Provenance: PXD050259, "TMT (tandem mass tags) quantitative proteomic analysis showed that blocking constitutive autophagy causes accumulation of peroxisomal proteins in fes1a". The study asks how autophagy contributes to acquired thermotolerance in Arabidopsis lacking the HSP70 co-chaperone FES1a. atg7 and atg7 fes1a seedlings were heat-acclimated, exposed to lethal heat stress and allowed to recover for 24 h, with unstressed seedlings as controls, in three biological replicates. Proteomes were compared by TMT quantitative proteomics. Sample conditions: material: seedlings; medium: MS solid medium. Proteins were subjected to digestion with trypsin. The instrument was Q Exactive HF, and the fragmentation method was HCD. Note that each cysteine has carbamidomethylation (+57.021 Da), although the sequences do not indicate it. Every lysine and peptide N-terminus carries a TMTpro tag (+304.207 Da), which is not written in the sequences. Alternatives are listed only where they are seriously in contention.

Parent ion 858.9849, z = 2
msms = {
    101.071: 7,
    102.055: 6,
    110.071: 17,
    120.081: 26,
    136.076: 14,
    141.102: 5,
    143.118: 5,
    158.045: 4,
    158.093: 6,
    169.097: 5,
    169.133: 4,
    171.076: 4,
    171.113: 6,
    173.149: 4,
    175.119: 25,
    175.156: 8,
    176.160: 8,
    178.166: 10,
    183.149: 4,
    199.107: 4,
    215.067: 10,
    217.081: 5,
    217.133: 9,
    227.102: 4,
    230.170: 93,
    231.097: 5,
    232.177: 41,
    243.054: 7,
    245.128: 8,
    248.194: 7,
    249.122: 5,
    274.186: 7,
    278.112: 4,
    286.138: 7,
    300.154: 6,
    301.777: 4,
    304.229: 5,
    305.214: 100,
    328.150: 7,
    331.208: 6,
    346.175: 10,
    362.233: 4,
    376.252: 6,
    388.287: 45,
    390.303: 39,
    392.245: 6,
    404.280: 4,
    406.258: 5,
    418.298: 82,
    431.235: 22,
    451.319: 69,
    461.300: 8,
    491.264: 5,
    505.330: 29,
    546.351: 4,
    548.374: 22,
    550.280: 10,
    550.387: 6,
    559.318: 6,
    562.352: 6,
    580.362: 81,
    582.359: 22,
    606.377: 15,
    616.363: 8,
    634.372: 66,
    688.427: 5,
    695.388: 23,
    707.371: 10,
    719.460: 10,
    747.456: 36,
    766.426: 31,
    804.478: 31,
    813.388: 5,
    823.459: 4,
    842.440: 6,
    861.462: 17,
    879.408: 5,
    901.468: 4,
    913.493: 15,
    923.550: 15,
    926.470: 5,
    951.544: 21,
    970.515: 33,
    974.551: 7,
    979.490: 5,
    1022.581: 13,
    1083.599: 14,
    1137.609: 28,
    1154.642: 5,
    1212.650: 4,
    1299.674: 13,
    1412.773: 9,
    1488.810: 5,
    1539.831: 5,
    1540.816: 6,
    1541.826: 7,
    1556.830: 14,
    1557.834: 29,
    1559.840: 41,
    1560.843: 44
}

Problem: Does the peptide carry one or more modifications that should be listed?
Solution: No reportable modification.

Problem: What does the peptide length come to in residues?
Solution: Its length is 10 residues.

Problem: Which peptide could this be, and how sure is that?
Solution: LSELGFADKE (prob. 99%)

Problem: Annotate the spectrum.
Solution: 102.06 is immonium E, 120.08 is immonium F, 300.15 is internal-ELG, 305.21 is cleaved tag, 390.30 is a1, 418.30 is b1, 505.33 is b2, 562.35 is y2-H2O, 580.36 is y2, 606.38 is a3, 616.36 is b3-H2O, 634.37 is b3, 695.39 is y3, 719.46 is a4, 747.46 is b4, 766.43 is y4, 804.48 is b5, 913.49 is y5, 923.55 is a6, 951.54 is b6, 970.52 is y6, 1022.58 is b7, 1083.60 is y7, 1137.61 is b8, 1212.65 is y8, 1299.67 is y9

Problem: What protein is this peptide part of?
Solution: L-ascorbate peroxidase 2, cytosolic (APX2, Q1PER6), residues 242 to 251; it is shared, with other genes numbering 1.

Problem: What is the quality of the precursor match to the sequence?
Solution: Against the calculated m/z of 858.9868, the error is -2.2 ppm.

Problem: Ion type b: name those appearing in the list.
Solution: b1, b2, b3, b4, b5, b6, b7 and b8.